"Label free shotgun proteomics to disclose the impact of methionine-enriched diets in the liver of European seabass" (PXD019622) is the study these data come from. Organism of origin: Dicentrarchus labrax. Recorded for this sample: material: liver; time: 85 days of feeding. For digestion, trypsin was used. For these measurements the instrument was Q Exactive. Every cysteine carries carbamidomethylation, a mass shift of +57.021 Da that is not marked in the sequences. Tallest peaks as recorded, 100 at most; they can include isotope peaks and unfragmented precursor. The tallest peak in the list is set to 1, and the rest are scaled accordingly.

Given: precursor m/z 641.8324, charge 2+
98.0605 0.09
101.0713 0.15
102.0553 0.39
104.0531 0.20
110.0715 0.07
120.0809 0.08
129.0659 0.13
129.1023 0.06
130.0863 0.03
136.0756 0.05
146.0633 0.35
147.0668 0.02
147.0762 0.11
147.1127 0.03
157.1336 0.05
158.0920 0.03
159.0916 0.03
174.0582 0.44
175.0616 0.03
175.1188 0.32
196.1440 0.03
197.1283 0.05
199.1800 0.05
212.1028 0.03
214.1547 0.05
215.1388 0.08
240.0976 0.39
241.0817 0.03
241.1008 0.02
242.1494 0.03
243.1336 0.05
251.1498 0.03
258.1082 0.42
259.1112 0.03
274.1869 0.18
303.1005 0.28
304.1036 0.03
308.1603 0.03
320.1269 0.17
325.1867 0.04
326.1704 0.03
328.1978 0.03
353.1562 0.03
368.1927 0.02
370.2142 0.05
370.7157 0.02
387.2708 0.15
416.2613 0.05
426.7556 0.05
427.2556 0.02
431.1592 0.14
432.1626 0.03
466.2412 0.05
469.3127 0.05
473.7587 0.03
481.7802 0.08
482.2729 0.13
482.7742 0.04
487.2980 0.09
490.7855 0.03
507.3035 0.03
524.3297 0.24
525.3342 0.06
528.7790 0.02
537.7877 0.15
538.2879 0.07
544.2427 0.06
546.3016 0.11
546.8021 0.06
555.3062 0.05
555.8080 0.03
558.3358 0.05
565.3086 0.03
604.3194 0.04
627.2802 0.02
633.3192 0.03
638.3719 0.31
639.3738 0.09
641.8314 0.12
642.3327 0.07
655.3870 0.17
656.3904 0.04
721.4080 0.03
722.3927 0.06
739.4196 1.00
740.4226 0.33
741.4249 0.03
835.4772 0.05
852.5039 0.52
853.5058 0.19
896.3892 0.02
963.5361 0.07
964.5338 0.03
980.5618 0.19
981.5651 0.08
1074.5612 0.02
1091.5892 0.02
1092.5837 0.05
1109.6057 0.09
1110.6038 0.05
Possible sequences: {"(ac)-MEQITNHLVR": "almost certain"}
Modifications: acetylation on the N-terminus
Explained intensity: 81%
Backbone bonds with an ion: 9 of 9
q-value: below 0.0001
Protein: Sulfotransferase (sult3st1, A0A8P4KFI3)
Residues: 1-10
Taxon: Dicentrarchus labrax
Order not shown by the fragments: none
Peak identities: 175.12 -> y1; 274.19 -> y2; 387.27 -> y3; 524.33 -> y4; 638.37 -> y5; 739.42 -> y6; 370.21 -> y6^2; 852.50 -> y7; 426.76 -> y7^2; 980.56 -> y8; 490.79 -> y8^2; 1109.61 -> y9; 555.31 -> y9^2; 174.06 -> b1; 303.10 -> b2; 431.16 -> b3; 544.24 -> b4; 896.39 -> b7; 158.09 -> y1-NH3; 507.30 -> y4-NH3; 721.41 -> y6-H2O; 722.39 -> y6-NH3; 835.48 -> y7-NH3; 963.54 -> y8-NH3; 481.78 -> y8-H2O^2; 482.27 -> y8-NH3^2; 1091.59 -> y9-H2O; 1092.58 -> y9-NH3; 546.30 -> y9-H2O^2; 627.28 -> b5-H2O; 146.06 -> a1; 633.32 -> precursor-NH3^2; 641.83 -> precursor^2; 197.13 -> internal IT-H2O; 214.15 -> internal QI-CO; 215.14 -> internal IT; 240.10 -> internal EQ-H2O; 242.15 -> internal QI; 251.15 -> internal HL; 258.11 -> internal EQ; 353.16 -> internal TNH; 466.24 -> internal ITNH; 101.07 -> imm. Q; 102.06 -> imm. E; 104.05 -> imm. M; 110.07 -> imm. H; 147.07 -> a1 iso1; 175.06 -> b1 iso1; 241.10 -> internal EQ-H2O iso1; 259.11 -> internal EQ iso1; 304.10 -> b2 iso1; 370.72 -> y6^2 iso1; 427.26 -> y7^2 iso1; 432.16 -> b3 iso1; 482.77 -> y8-NH3^2 iso1; 525.33 -> y4 iso1; 546.80 -> y9-H2O^2 iso1; 555.81 -> y9^2 iso1; 639.37 -> y5 iso1; 642.33 -> precursor^2 iso1; 740.42 -> y6 iso1; 741.42 -> y6 iso2; 853.51 -> y7 iso1; 964.53 -> y8-NH3 iso1; 981.57 -> y8 iso1; 1110.60 -> y9 iso1